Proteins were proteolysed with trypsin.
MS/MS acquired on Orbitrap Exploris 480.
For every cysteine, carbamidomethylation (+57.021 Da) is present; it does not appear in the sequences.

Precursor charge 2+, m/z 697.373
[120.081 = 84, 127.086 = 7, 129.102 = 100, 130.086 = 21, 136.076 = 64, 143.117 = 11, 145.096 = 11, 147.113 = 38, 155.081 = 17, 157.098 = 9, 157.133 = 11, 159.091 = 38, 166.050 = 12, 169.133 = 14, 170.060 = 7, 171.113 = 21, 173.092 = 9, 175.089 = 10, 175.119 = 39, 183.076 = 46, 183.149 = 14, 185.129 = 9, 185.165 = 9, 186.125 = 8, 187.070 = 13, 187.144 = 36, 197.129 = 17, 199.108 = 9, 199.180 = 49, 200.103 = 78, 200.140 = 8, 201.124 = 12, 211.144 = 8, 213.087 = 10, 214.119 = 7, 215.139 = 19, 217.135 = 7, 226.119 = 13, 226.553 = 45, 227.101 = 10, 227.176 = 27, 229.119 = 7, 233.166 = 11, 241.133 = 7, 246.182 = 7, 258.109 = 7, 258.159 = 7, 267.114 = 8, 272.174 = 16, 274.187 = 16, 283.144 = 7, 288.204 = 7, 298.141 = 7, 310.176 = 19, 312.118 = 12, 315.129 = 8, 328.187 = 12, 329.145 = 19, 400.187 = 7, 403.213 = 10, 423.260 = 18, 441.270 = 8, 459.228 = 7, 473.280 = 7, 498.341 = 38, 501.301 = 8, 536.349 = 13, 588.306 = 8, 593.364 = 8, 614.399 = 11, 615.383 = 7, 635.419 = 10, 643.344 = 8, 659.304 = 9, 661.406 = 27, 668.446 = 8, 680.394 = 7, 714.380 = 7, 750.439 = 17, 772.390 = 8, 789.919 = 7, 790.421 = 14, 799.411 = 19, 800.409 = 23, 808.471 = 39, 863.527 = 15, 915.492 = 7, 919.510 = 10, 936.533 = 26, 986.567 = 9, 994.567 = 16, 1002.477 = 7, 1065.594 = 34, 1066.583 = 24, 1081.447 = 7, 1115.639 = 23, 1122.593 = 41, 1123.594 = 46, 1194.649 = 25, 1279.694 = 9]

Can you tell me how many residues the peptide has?
Residues: 12.

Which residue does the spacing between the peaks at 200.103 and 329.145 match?
A residue mass of 129.043, that of glutamate (E), matches the observed gap of 129.042.

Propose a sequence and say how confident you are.
AQEAMIDVLLYK
Chance of being right: 99%

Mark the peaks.
129.102	y1-H2O
130.086	y1-NH3
136.076	imm(Y)
147.113	y1
183.076	b2-NH3
200.103	b2
310.176	y2
312.118	b3-NH3
328.187	IDV internal
329.145	b3
400.187	b4
423.260	y3
441.270	IDVL internal
459.228	MIDV internal
536.349	y4
635.419	y5
750.439	y6
863.527	y7
994.567	y8
1065.594	y9
1194.649	y10

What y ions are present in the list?
y1, y2, y3, y4, y5, y6, y7, y8, y9 and y10.